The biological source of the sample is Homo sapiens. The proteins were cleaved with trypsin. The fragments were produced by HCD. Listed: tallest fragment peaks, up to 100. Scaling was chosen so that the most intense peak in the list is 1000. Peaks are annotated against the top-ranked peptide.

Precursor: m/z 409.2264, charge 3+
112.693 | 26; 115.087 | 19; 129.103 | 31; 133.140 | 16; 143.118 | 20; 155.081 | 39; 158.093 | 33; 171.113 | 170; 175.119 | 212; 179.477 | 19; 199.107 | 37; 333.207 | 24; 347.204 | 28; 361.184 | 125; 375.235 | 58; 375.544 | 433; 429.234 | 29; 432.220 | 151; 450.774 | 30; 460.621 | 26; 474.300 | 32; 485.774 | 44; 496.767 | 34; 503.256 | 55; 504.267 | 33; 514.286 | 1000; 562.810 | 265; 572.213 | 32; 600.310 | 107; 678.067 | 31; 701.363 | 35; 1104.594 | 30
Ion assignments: {"y10^2": 514.286, "y11^3": 375.544, "y11^2": 562.810, "y1": 175.119, "a2": 171.113, "y4": 432.220, "y3": 361.184, "y6": 600.310, "y5": 503.256, "y9^2": 485.774, "int(PG)": 155.081, "b2": 199.107, "y7": 701.363, "y1-NH3": 158.093, "y8^2": 429.234}
ID: TPGLRTPAAGER [0.99]
Modifications: none
Calculated mass: 1224.6575 Da
Precursor error: -0.1 ppm
Share of listed intensity explained: 85%
Cleavages seen: 10 of 11
Source protein: Borealin (CDCA8, Q53HL2)
Species: Homo sapiens